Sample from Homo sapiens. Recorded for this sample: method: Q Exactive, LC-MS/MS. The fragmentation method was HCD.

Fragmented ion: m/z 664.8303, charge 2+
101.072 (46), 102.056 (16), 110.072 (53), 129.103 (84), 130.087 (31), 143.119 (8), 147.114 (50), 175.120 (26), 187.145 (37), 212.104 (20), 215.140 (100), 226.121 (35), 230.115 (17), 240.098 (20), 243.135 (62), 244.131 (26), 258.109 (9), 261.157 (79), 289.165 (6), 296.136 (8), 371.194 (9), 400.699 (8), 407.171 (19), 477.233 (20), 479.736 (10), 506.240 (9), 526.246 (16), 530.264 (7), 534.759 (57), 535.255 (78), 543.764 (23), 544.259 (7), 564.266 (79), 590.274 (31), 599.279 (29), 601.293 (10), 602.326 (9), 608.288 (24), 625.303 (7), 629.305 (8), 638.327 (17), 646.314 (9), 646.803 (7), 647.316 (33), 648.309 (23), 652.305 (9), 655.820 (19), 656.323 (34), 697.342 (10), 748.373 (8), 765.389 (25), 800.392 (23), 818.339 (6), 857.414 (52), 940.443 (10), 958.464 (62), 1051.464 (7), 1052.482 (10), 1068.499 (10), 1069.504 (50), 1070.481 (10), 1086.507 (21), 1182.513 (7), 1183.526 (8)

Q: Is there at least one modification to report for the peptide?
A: None to report.

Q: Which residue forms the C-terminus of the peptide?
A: The residue is lysine (K).

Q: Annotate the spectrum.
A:
- y1, 147.114
- y2, 261.157
- y4, 477.233
- y5, 564.266
- y7, 800.392
- y7^2, 400.699
- y8, 857.414
- y9, 958.464
- y9^2, 479.736
- y10^2, 543.764
- y11^2, 608.288
- b2, 243.135
- b3, 371.194
- b7, 765.389
- b10, 1068.499
- b10^2, 534.759
- y1-18, 129.103
- y1-17, 130.087
- y2-17, 244.131
- y6-17, 646.314
- y9-18, 940.443
- y10-17, 1069.504
- y10-17^2, 535.255
- y11-18^2, 599.279
- b6-18, 648.309
- b7-17, 748.373
- b10-17, 1051.464
- b10-17^2, 526.246
- a2, 215.140
- precursor-18^2, 655.820
- precursor-17^2, 656.323
- internal QT-18, 212.104
- internal QT, 230.115
- internal EQ-18, 240.098
- internal EQ, 258.109
- internal TGH, 296.136
- imm Q, 101.072
- imm E, 102.056
- imm H, 110.072

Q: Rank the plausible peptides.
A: LEQTGHVSSENK
P(correct): 99%
Alternatives: n/a

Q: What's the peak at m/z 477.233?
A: The peak at m/z 477.233 is the ion y4, which here means the last 4 residues (SENK), charge 1+.

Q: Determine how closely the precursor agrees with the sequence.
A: Calculated m/z 664.8257 implies an error of +6.9 ppm.